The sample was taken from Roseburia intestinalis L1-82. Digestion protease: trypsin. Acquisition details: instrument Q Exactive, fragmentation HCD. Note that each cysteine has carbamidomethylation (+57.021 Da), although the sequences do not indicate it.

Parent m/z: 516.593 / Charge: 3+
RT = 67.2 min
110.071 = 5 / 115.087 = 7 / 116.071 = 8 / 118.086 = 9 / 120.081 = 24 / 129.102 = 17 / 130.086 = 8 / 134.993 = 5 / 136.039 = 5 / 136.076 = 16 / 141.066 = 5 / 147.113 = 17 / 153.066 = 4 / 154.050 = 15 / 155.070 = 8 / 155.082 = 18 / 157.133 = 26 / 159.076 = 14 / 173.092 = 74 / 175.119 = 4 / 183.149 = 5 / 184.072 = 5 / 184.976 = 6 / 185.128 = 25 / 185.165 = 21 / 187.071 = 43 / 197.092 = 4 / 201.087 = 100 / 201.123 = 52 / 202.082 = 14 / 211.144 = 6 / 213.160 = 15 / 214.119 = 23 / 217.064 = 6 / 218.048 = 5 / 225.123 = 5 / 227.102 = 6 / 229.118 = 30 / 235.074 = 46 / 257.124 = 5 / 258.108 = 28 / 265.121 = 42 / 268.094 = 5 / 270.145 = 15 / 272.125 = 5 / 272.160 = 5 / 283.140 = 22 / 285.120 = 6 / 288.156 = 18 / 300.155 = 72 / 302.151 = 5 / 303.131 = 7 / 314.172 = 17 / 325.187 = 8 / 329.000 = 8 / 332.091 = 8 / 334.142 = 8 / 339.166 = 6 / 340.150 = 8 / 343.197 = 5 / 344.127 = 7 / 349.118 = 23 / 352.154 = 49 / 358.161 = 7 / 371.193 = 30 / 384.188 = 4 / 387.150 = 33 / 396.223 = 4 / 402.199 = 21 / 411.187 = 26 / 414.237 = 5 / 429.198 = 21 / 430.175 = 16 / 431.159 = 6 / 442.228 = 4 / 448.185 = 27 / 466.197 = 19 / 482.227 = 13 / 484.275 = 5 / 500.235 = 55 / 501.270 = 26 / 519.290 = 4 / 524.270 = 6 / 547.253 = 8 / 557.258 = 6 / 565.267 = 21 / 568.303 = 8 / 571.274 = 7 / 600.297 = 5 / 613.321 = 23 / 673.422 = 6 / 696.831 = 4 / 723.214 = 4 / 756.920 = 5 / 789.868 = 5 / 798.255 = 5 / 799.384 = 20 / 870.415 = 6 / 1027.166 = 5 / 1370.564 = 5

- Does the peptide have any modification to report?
  Yep: oxidation on M14.

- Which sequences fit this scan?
  * AELDALADAIVNSM(ox)V (high)

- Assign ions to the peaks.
  y1 +V	118.086
y2 +M(ox)	265.121
y3 +S	352.154
y4 +N	466.197
y5 +V	565.267
b2 +AE	201.087
b3 +L	314.172
b4 +D	429.198
b5 +A	500.235
b6 +L	613.321
b8 +AD	799.384
b9 +A	870.415
y2-64	201.123
y3-64	288.156
y3-18	334.142
y4-64	402.199
y4-18	448.185
y5-64	501.270
y5-18	547.253
b4-18	411.187
b5-18	482.227
a2	173.092
int. ADA	258.108
int. LDA	300.155
int. ELD-18	340.150
int. NSM(ox)	349.118
int. ELD	358.161
int. DALA	371.193
int. IVNS	414.237

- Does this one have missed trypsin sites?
  Count: 0.

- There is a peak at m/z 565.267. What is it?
  The peak at m/z 565.267 comes from y5, that is, the last 5 residues (VNSMV), charge 1+.

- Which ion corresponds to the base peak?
  m/z: 201.087 | Ion: b2 | Description: the first 2 residues (AE), charge 1+

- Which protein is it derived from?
  Metallo-beta-lactamase domain protein (ROSINTL182_06606, C7G9M7), residues 415 to 429 (shared; other genes: 1).